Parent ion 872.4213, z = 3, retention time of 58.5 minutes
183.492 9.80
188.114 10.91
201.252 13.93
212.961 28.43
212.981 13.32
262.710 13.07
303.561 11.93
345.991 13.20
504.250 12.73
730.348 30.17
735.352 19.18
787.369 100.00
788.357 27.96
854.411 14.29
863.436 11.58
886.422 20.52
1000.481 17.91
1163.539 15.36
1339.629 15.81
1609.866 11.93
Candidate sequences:
- LYQAMQPVYTSGIYNVGPENQSR (fairly confident, 90%)
Mods: none | Molecular formula: C115H175N31O37S | Calculated mass: 2614.2486 Da | Source protein: Tensin 3 (TNS3, A0A3Q1MGZ2) | Location: 434-456 | Protein's organism: Bos taurus
Matched peaks:
183.492 9.80 <unassigned>
188.114 10.91 <unassigned>
201.252 13.93 <unassigned>
212.961 28.43 <unassigned>
212.981 13.32 <unassigned>
262.710 13.07 <unassigned>
303.561 11.93 <unassigned>
345.991 13.20 <unassigned>
504.250 12.73 <y4>
730.348 30.17 <y6>
735.352 19.18 <b6>
787.369 100.00 <y7>
788.357 27.96 <unassigned>
854.411 14.29 <unassigned>
863.436 11.58 <unassigned>
886.422 20.52 <unassigned>
1000.481 17.91 <y9>
1163.539 15.36 <y10>
1339.629 15.81 <b12>
1609.866 11.93 <unassigned>

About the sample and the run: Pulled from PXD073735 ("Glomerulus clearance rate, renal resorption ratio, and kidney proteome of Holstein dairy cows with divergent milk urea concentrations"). The analysed material came from Bos taurus. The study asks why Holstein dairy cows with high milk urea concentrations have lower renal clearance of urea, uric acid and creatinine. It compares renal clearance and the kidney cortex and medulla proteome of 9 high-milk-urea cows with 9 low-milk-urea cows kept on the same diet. Conditions of this sample: strain: German Holstein; material: kidney cortex and medulla; medium: total mixed ration, 15% crude protein. Proteolysis was carried out with trypsin. Instrument for these spectra: Q Exactive HF.